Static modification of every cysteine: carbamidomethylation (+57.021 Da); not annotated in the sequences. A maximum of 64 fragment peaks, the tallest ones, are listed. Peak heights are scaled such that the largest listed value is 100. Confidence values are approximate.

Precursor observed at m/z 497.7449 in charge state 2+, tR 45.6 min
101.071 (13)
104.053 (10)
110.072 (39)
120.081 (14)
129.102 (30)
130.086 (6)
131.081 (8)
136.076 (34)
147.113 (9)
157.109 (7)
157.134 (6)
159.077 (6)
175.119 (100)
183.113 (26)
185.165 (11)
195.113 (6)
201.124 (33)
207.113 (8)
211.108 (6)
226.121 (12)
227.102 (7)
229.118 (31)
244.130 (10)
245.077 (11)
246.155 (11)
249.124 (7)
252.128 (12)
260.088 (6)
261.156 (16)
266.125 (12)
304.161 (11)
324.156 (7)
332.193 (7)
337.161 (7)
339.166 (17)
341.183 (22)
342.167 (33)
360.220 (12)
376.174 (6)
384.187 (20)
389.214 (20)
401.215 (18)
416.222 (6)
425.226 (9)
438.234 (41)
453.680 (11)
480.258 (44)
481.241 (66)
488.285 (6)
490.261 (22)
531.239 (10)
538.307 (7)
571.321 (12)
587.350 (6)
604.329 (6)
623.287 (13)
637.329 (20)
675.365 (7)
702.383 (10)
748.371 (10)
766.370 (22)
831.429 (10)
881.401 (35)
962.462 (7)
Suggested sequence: IDEFTGANK
Confidence: 99%
Calculated monoisotopic mass: 993.4767 Da; Bonds covered: 8 of 8; Protein: Thioredoxin (DPMN_083115, A0A9D3YC16); Observed mass: 993.475 Da; Stretches of unproven order: none
Identified fragments:
- y1, 147.113
- y2, 261.156
- y3, 332.193
- y4, 389.214
- y4^2, 195.113
- y5, 490.261
- y6, 637.329
- y7, 766.370
- y8, 881.401
- b2, 229.118
- y1-18, 129.102
- y1-17, 130.086
- y2-17, 244.130
- y7-18, 748.371
- b2-18, 211.108
- a2, 201.124
- F immonium, 120.081

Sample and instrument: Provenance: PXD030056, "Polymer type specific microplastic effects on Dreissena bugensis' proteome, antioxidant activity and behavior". Species: Dreissena rostriformis bugensis. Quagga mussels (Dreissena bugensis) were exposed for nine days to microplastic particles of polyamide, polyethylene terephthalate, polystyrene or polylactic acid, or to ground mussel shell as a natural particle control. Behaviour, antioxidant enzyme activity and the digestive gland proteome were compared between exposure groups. Conditions of this sample: material: digestive gland. The proteins were cleaved with trypsin. These spectra were measured on Q Exactive HF-X.